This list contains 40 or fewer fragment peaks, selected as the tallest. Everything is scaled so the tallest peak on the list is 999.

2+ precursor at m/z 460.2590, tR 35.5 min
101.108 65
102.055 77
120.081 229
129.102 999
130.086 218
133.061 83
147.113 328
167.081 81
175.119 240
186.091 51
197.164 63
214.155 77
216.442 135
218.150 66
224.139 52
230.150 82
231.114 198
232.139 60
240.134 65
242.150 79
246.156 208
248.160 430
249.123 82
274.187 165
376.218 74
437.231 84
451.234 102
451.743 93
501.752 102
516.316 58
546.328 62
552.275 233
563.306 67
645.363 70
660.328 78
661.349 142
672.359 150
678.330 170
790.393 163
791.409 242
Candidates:
  KLDLSDTK	firm, 99%
Formula: C39H70N10O15 | Monoisotopic mass: 918.5022 Da | Precursor error: +1.3 ppm | Explained intensity: 49% | Bond coverage: 5 of 7 | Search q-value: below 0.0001 | Measured neutral mass: 918.503 Da | Residues the ladder does not order: L4-D6
Peaks accounted for:
y1-18 129.102
y2 248.160
y1 147.113
y7 791.409
y1-17 130.086
y6 678.330
b6 672.359
precursor-17^2 451.743
y2-18 230.150
y6-18 660.328
y5 563.306
a1 101.108

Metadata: Source organism: Homo sapiens. Conditions of this sample: material: brain tissue; clinical group: control. The enzyme used for digestion was trypsin. Fragment spectra were generated by HCD and measured on Q Exactive HF.